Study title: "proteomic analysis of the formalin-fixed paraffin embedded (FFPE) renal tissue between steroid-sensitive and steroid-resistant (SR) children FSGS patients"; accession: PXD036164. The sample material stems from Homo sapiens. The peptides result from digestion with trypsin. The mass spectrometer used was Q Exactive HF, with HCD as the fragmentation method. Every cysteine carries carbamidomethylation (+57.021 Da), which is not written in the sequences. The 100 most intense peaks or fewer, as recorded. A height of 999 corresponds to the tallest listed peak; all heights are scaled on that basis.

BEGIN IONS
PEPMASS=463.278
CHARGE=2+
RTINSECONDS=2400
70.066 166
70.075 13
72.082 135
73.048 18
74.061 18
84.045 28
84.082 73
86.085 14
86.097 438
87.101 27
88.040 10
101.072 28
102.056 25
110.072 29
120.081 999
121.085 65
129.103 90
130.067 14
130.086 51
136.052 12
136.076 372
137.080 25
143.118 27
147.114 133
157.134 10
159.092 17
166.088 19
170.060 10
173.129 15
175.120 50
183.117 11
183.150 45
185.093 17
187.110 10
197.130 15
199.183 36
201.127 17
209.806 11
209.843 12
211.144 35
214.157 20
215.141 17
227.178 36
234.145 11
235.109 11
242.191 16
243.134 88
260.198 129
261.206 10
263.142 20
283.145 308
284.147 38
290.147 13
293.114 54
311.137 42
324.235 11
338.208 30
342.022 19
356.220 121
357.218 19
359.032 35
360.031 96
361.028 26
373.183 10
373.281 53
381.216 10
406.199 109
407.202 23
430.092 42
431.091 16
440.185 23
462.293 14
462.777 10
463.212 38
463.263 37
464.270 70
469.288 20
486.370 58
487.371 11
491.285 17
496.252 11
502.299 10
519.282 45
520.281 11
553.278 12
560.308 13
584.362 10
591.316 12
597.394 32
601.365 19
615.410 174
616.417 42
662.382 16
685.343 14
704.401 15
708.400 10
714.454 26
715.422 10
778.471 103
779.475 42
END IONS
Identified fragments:
* 147.11 = y1 +K
* 260.20 = y2 +I
* 373.28 = y3 +L
* 486.37 = y4 +L
* 615.41 = y5 +E
* 778.47 = y6 +Y
* 311.14 = b2 +FY
* 440.19 = b3 +E
* 553.28 = b4 +L
* 129.10 = y1-H2O
* 130.09 = y1-NH3
* 597.39 = y5-H2O
* 283.15 = a2
* 199.18 = internal LL-CO
* 215.14 = internal EL-CO
* 227.18 = internal LL
* 243.13 = internal EL
* 293.11 = internal YE
* 338.21 = internal ELL-H2O
* 356.22 = internal ELL
* 406.20 = internal YEL
* 519.28 = internal YELL
* 84.05 = E-H2O immonium
* 84.08 = K-NH3 immonium
* 86.10 = L/I immonium
* 102.06 = E immonium
* 120.08 = F immonium
* 136.08 = Y immonium
* 87.10 = L/I immonium 13C
* 121.09 = F immonium 13C
* 137.08 = Y immonium 13C
* 284.15 = a2 13C
* 407.20 = internal YEL 13C
* 487.37 = y4 13C
* 520.28 = internal YELL 13C
* 616.42 = y5 13C
* 779.48 = y6 13C
ID: FYELLIK
Conf.: very strong
Modifications: none
Calculated monoisotopic mass: 924.5321 Da
Intensity explained: 72%
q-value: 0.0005
Source protein: Alpha-methylacyl-CoA racemase (AMACR, Q9UHK6)
Specificity: one end was not made by the enzyme